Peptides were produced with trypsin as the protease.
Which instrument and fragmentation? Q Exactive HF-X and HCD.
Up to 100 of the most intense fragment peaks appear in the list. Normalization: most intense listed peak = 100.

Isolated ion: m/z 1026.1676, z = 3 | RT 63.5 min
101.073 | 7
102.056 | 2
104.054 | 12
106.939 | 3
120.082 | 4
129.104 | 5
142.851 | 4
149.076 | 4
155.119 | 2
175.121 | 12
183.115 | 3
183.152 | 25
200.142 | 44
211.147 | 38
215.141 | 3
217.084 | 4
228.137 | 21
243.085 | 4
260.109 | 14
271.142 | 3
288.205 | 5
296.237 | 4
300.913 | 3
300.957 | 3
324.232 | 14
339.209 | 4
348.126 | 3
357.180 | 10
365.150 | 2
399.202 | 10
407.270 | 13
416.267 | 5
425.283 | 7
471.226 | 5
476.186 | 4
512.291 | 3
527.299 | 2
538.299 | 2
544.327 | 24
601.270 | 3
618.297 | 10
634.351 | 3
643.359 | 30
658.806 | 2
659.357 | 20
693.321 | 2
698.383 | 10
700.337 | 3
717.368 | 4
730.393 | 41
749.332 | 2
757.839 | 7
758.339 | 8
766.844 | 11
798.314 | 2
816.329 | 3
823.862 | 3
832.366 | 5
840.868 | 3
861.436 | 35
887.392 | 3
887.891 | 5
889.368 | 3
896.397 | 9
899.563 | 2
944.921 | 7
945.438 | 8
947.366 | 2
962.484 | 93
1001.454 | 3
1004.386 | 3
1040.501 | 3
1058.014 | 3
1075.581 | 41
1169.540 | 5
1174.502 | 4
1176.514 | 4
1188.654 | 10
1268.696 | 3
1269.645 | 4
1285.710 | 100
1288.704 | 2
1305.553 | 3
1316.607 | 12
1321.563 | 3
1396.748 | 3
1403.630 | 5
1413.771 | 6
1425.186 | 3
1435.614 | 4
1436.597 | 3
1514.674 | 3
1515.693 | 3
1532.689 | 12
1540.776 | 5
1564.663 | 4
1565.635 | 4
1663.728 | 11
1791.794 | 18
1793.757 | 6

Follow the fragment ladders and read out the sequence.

The precursor has m/z 1026.1676 and charge 3+, which gives a neutral mass of 3075.481 Da.

The y ions, taken from the C-terminus, build up from water plus a proton (19.018):
y1 175.121: +156.103 = R
y2 288.205: +113.084 = L/I
y3 416.267: +128.062 = Q
y4 544.327: +128.060 = Q
y5 659.357: +115.030 = D
y6 730.393: +71.036 = A
y7 861.436: +131.043 = M
y8 962.484: +101.048 = T
y10 1188.654: +226.170 = possibly L/I + L/I
y11 1285.710: +97.056 = P
y12 1413.771: +128.061 = Q
What is left from the last y ion to MH+: 1662.72 = residues left unassigned

The b ladder begins at 1.007 (a proton) and is read from the N-terminus:
b2 228.137: +227.130 = a gap (could be A + R, or L/I + N, or Q + V, in either order)
b3 357.180: +129.043 = E
b4 471.226: +114.046 = N
b5 618.297: +147.071 = F
b6 717.368: +99.071 = V
b(n) 1040.501: +323.133 = a gap (could be H + W, in either order)
b(n) 1169.540: +129.039 = E
b(n) 1316.607: +147.067 = F
b(n) 1403.630: +87.023 = S
b(n) 1532.689: +129.059 = E
b(n) 1663.728: +131.039 = M
b(n) 1791.794: +128.066 = Q

From these steps alone: [gap 227.130]ENFV[gap 323.133]EFSEMQP[gap 226.170]TMADQQLR. Read L as L or I.

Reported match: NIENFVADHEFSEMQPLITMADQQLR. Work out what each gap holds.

227.130 Da is NI, whose residues add up to 227.127.
323.133 Da is ADH, whose residues add up to 323.123.
226.170 Da is LI, whose residues add up to 226.168.
Peptide mass: 3075.443 Da (calculated).

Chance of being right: 99%
Interpreted peaks:
y1	175.12
y2	288.21
y3	416.27
y4	544.33
y5	659.36
y6	730.39
y7	861.44
y8	962.48
y10	1188.65
y11	1285.71
y11²⁺	643.36
y12	1413.77
y24²⁺	1425.19
b2	228.14
b3	357.18
b4	471.23
b5	618.30
b6	717.37
b9	1040.50
b10	1169.54
b11	1316.61
b11²⁺	658.81
b12	1403.63
b13	1532.69
b13²⁺	766.84
b14	1663.73
b14²⁺	832.37
b15	1791.79
b15²⁺	896.40
b16²⁺	944.92
b18²⁺	1058.01
y4-NH3	527.30
y11-H2O²⁺	634.35
y12-NH3	1396.75
y12-H2O²⁺	698.38
b5-NH3	601.27
b6-NH3	700.34
b12-H2O²⁺	693.32
b13-H2O	1514.67
b13-H2O²⁺	757.84
b13-NH3²⁺	758.34
b15-H2O²⁺	887.39
b15-NH3²⁺	887.89
a2	200.14
int(PL-CO)	183.15
int(PL)	211.15
int(IT)	215.14
int(SE)	217.08
int(MQ)	260.11
int(PLI)	324.23
int(QPL)	339.21
int(SEM)	348.13
int(PLIT)	425.28
int(SEMQ)	476.19
imm(Q)	101.07
imm(E)	102.06
imm(M)	104.05
imm(F)	120.08